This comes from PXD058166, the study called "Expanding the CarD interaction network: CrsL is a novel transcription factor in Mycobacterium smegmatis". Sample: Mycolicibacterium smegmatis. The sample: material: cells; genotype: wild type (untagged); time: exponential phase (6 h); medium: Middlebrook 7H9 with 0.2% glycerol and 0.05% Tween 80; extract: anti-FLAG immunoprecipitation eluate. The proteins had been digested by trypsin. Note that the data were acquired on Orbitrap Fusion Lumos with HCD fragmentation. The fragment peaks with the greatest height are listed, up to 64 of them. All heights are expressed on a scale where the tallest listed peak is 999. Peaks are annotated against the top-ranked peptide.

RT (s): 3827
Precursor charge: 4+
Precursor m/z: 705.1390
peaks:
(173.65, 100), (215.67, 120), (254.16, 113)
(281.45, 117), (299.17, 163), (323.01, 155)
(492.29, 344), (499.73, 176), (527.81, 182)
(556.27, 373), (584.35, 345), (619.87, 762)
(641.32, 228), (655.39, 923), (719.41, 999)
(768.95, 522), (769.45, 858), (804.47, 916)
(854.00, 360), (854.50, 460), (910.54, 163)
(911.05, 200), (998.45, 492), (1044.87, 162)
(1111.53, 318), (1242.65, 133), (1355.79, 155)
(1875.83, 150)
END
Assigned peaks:
mz,ion
492.29,y10++
527.81,y11++ +A
584.35,y12++ +L
619.87,y13++ +A
655.39,y14++ +A
719.41,y15++ +Q
768.95,y16++ +V
804.47,y17++ +A
854.00,y18++ +V
910.54,y19++ +L
998.45,b10
499.73,b10++
1111.53,b11 +L
556.27,b11++
641.32,b13++ +VA
254.16,PR internal
299.17,AVQ internal
769.45,y16++ isotope
854.50,y18++ isotope
911.05,y19++ isotope
Matches: {"SDAPRGEDAVLVAVQAALAGRPGVLTGAR": 0.90}
Modified residues: none
Precursor mass error: +0.4 ppm
Intensity explained: 89%
Bonds covered: 10 of 28
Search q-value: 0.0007
Taxon: Mycolicibacterium smegmatis
Measured neutral mass: 2816.527 Da
Residues whose order the peaks leave open: S1-V10, G20-R29